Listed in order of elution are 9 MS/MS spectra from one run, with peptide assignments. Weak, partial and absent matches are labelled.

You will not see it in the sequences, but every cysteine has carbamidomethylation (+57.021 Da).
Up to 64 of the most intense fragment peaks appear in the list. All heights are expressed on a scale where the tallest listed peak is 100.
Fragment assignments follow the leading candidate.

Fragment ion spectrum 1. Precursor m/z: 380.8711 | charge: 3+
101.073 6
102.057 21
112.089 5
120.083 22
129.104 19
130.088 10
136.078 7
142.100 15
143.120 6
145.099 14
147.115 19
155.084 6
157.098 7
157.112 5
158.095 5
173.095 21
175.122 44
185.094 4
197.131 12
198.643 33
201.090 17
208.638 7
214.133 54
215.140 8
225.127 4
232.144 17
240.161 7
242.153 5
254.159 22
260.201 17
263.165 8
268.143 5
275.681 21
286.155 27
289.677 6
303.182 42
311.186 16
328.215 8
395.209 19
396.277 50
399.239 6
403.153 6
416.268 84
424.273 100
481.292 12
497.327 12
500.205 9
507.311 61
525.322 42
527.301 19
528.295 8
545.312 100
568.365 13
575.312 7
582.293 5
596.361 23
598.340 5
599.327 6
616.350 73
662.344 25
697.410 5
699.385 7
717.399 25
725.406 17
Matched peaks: immonium F (120.08) | immonium Y (136.08) | y1-17 (158.10) | y1 (175.12) | y2 (232.14) | y3 (395.21) | b5-17 (582.29) | b5 (599.33)
Rank 1: KLENNFYGR
How sure: 90%
Molecular formula: C51H77N15O15 | Theoretical neutral mass: 1139.5724 Da | Neutral mass: 1139.591 Da

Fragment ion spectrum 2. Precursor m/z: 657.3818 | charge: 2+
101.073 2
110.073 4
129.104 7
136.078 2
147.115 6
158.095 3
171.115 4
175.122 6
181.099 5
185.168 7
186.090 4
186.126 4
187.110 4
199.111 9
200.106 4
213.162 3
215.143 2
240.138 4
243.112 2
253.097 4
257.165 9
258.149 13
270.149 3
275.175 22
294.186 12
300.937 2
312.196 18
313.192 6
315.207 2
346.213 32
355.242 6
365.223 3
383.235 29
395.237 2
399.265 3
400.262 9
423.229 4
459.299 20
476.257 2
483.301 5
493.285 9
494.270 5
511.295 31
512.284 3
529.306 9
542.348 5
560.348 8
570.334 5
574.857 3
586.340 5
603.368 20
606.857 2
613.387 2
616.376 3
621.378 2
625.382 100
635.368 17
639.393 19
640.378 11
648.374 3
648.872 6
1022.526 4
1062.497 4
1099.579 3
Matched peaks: y1-17 (158.10) | a2 (171.12) | y1 (175.12) | b2-18 (181.10) | b2 (199.11) | y11^2 (606.86) | precursor-18^2 (648.37)
Rank 1: TPGSIVAIRPM[Oxidation]R
How sure: 50%
Neutral mass: 1312.749 Da

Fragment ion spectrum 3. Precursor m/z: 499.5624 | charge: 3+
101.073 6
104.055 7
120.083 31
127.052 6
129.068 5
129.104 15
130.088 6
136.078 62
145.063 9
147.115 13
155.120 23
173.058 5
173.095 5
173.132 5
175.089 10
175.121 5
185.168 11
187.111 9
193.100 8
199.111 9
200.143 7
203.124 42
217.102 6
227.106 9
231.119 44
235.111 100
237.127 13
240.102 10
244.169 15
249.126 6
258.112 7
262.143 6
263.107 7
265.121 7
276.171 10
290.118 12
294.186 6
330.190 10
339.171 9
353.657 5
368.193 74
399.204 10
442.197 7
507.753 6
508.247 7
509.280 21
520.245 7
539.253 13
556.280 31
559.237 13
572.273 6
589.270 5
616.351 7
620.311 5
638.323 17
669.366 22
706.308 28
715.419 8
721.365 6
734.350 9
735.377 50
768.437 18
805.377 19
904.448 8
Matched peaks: immonium Q (101.07) | immonium F (120.08) | y1-18 (129.10) | y1-17 (130.09) | immonium Y (136.08) | a2 (145.06) | y1 (147.12) | b2 (173.06) | y2 (262.14) | y5^2 (353.66) | y3 (399.20) | y8-18^2 (507.75) | y8-17^2 (508.25) | internal-YEQV (520.25) | y4 (559.24) | y9-18^2 (572.27) | y5 (706.31) | y6 (805.38) | y7 (904.45)
Rank 1: DGYEQVVFCHDK
How sure: 99%
Molecular formula: C65H93N17O22S | Theoretical neutral mass: 1495.6402 Da | Neutral mass: 1495.665 Da

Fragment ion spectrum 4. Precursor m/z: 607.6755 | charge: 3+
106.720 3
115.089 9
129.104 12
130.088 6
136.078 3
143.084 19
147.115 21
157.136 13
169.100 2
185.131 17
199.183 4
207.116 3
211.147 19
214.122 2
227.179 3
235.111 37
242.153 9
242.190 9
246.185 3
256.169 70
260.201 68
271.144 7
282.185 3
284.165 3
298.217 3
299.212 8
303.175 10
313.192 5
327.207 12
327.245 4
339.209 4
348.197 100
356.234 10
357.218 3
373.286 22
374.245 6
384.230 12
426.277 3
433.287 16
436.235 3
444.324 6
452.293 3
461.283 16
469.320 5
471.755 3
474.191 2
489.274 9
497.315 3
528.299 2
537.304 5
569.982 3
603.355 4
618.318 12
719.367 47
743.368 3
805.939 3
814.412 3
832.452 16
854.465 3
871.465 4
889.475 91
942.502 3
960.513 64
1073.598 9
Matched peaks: y1-18 (129.10) | y1-17 (130.09) | y1 (147.12) | b2 (211.15) | y16^3 (569.98) | y6 (603.36) | y15^2 (805.94) | y16^2 (854.47)
Rank 1: IPTVIHEQNSVAGLTNK
How sure: 85%
Molecular formula: C79H133N23O26 | Theoretical neutral mass: 1819.9792 Da | Neutral mass: 1820.005 Da

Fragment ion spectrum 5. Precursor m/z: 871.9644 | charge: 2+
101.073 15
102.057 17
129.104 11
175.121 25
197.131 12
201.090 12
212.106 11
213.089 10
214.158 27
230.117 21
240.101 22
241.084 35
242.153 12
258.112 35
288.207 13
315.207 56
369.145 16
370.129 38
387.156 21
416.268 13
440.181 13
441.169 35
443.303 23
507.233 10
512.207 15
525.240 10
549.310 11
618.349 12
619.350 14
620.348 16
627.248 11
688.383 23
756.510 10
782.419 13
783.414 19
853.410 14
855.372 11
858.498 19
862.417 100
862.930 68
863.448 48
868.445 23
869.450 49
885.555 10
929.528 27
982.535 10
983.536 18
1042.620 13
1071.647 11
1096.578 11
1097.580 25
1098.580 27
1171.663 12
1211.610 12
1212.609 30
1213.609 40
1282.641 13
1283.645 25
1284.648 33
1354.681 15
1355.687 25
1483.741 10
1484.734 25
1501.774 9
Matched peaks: a1 (101.07) | immonium E (102.06) | y1-18 (129.10) | a2 (214.16) | b2 (242.15) | y3 (315.21) | y4 (443.30) | b5-18 (525.24) | y7 (756.51) | precursor-17^2 (863.45) | y8 (885.56) | y9 (1071.65) | y12-17 (1355.69) | y13-17 (1484.73) | y13 (1501.77)
Rank 1: QLEGDEWETLVKPAK
How sure: 90%
Molecular formula: C78H123N19O26 | Theoretical neutral mass: 1741.8887 Da | Neutral mass: 1741.914 Da

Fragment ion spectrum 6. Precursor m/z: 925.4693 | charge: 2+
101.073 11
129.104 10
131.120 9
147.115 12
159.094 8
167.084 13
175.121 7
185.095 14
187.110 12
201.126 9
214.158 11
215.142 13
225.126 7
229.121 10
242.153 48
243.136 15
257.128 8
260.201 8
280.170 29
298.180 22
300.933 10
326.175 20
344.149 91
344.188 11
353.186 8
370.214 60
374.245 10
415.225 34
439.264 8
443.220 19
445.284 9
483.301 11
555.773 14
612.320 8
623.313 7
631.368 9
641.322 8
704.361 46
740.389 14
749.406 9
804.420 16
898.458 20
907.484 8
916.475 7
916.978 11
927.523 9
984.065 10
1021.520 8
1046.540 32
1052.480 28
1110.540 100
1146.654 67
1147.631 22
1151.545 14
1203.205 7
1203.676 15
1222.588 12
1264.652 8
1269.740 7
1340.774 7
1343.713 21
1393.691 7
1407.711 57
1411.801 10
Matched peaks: y1 (175.12) | a2 (201.13) | b2 (229.12) | internal-PSL-18 (280.17) | internal-PSL (298.18) | internal-LPD (326.18) | b3 (344.15) | a4 (415.23) | b4 (443.22) | y10^2 (555.77) | y11^2 (612.32) | y13^2 (704.36) | b7 (740.39) | y8 (898.46) | y10-64 (1046.54) | b11 (1110.54) | y13-64 (1343.71) | y13 (1407.71)
Rank 1: IDDVPSLPDGTGFLM[Oxidation]TR
How sure: 99%
Molecular formula: C80H128N20O28S | Theoretical neutral mass: 1848.8928 Da | Neutral mass: 1848.924 Da

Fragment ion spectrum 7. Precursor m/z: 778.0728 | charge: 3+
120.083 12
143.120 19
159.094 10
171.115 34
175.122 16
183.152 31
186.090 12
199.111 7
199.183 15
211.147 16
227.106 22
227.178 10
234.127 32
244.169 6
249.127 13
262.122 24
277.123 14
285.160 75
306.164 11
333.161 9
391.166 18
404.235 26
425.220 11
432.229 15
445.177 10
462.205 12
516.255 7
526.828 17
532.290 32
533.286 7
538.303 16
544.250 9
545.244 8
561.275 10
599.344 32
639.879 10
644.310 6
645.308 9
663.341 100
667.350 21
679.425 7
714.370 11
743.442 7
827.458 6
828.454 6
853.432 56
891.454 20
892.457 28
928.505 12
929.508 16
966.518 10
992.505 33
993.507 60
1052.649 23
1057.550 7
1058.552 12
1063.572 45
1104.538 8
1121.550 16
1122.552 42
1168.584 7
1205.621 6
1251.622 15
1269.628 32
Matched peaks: immonium W (159.09) | y1 (175.12) | a2 (199.18) | b2 (227.18) | y3 (425.22) | internal-WEIS (516.26) | y8^2 (532.29) | y4 (538.30) | y5 (667.35) | b6 (679.43) | y6 (853.43) | y7 (966.52) | y8 (1063.57) | b11 (1168.58) | b12-18 (1251.62) | b12 (1269.63)
Rank 1: ILTTHLGMDEGTPIWEISYR
How sure: 99%
Molecular formula: C105H162N26O32S | Theoretical neutral mass: 2331.1569 Da | Neutral mass: 2331.197 Da
Another precursor seems to contribute: VANFETLDPLM[Oxidation]MR/2 at m/z 776.89, with b2 (171.12) | b3 (285.16) | y2 (306.16) | b4 (432.23) | b5 (561.28) | y5 (663.34) | y7 (891.45) | y8 (992.51) | y9 (1121.55)

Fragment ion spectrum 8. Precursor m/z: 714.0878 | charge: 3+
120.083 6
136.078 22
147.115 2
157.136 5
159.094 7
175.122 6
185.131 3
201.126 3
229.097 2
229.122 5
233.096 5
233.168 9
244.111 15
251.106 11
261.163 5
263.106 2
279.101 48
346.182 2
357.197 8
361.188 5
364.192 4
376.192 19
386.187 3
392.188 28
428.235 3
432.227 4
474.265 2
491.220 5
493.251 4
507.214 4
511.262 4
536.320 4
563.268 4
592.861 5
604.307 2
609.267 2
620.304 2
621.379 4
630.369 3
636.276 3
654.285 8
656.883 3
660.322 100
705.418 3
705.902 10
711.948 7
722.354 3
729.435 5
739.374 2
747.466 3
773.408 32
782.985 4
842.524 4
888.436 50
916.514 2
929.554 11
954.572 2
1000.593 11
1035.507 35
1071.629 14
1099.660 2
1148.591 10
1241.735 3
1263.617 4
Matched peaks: immonium Y (136.08) | a2 (157.14) | y1 (175.12) | b2 (185.13) | y13^2 (711.95) | y14^2 (747.47) | y15^2 (782.99) | y10 (1099.66)
Rank 1: AINNYAAPLLADVSTKLPLR
How sure: 90%
Molecular formula: C97H162N26O28 | Theoretical neutral mass: 2139.2052 Da | Neutral mass: 2139.242 Da

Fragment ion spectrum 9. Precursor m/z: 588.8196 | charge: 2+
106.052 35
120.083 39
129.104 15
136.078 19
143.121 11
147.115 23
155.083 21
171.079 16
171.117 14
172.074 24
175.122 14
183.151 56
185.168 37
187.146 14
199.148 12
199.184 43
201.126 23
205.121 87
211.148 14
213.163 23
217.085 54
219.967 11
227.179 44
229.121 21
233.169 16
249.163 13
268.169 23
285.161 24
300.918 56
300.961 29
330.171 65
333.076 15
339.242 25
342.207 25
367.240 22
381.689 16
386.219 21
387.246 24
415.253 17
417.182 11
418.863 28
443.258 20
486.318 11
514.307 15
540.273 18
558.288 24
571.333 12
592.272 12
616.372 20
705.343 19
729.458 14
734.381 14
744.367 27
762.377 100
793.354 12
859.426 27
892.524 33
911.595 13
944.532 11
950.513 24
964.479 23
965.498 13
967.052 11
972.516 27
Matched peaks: y1 (106.05) | immonium F (120.08) | y2 (205.12) | b2 (217.09) | internal-GPI (268.17) | b3 (330.17) | internal-DLL (342.21) | internal-GPIV (367.24) | y4 (415.25) | internal-DFGP (417.18) | b4 (443.26) | b5-18 (540.27) | b5 (558.29) | b6 (705.34) | y7 (734.38) | b7-18 (744.37) | b7 (762.38) | b8 (859.43) | b9 (972.52)
Rank 1: TDLLDFGPIVS
How sure: 99%
Molecular formula: C54H85N11O18 | Theoretical neutral mass: 1175.6074 Da | Neutral mass: 1175.625 Da

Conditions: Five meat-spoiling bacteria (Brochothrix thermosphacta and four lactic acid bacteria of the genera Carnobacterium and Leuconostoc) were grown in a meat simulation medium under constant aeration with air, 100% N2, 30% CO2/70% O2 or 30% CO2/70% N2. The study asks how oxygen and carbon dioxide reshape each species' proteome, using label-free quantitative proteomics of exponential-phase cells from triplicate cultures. Experimental condition: material: bacterial cells; medium: meat simulation medium; time: exponential growth phase. Proteins were subjected to digestion with trypsin. Instrument = Q Exactive HF-X; fragmentation = HCD.